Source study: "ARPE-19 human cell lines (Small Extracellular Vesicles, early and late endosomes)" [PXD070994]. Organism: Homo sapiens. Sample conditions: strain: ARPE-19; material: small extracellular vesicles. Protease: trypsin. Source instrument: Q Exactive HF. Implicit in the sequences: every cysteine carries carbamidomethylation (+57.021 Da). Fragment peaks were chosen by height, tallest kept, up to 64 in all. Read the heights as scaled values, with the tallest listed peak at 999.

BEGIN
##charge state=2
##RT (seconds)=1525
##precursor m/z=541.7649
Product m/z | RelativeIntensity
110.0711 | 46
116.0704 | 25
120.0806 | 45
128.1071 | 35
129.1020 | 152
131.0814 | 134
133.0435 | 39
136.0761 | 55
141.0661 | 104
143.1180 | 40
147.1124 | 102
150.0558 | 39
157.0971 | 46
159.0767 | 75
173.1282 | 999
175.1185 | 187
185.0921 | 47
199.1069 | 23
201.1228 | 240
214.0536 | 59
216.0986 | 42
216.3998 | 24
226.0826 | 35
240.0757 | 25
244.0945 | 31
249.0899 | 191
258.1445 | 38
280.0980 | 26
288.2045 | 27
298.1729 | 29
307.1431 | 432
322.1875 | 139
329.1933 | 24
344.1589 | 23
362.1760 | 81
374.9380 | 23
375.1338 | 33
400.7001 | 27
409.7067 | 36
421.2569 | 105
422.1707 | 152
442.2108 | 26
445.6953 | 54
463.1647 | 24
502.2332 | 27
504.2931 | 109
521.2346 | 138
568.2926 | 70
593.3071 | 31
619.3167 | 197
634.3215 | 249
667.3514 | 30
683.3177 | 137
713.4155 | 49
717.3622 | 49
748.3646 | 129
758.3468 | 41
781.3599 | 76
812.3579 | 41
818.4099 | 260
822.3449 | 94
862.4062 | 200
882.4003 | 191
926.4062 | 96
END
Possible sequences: {"TVTM(ox)IVDCK": 0.99}
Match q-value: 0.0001
Source protein: Collagen alpha-1(XI) chain (COL11A1, P12107)
Taxon: Homo sapiens
Residues whose order the peaks leave open: T1-V2
Fragment matches: y1 at 147.1124, y2 at 307.1431, y3 at 422.1707, y4 at 521.2346, y5 at 634.3215, y6 at 781.3599, y7 at 882.4003, b2 at 201.1228, y1-H2O at 129.1020, y6-CH4SO at 717.3622, y7-CH4SO at 818.4099, a2 at 173.1282, int(TM(ox)) at 249.0899, int(TM(ox)I) at 362.1760, int(VDC) at 375.1338, imm. C(cam) at 133.0435
Probably mixed in: GTNEDM(ox)VFR, charge 2, m/z 542.74; its peaks: b2 at 159.0767, y1 at 175.1185, y2 at 322.1875, y3 at 421.2569, y4 at 568.2926, y5 at 683.3177, y6 at 812.3579, y7 at 926.4062